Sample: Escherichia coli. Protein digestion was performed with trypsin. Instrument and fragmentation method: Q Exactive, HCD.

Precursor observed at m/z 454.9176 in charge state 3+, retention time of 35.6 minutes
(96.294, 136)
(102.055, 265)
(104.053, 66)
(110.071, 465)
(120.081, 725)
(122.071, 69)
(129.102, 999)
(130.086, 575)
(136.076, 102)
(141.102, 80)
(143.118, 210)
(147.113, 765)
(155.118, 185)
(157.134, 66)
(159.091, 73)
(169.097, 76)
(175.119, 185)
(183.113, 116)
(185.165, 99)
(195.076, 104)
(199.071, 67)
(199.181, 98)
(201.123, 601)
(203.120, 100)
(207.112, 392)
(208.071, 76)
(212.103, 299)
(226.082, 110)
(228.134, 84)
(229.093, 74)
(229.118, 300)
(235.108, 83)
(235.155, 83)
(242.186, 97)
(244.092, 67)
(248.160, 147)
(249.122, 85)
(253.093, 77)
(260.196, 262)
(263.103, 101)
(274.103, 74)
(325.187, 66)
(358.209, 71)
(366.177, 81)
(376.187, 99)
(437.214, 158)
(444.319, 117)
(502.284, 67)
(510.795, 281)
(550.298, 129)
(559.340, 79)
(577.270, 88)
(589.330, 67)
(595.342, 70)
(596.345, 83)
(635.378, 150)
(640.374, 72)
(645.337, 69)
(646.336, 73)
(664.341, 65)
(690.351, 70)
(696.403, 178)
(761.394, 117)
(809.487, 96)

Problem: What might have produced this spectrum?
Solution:
1) VENPNLHDLAIK | 0.99

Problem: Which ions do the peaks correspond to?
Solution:
- 129.102: y1-H2O
- 147.113: y1
- 201.123: a2
- 130.086: y1-NH3
- 110.071: immonium H
- 229.118: b2
- 510.795: y9^2+
- 102.055: immonium E
- 260.196: y2
- 696.403: y6
- 437.214: int(HDLA)
- 444.319: y4
- 242.186: y2-H2O
- 809.487: y7
- 577.270: int(PNLHD)
- 366.177: int(LHD)
- 559.340: y5
- 690.351: int(PNLHDL)
- 502.284: y9-NH3^2+
- 325.187: int(PNL)

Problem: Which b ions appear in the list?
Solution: b2.

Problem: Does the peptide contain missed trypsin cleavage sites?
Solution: None were missed.

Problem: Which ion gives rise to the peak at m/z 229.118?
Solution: m/z 229.118 is identified as b2, representing the first 2 residues (VE), charge 1+.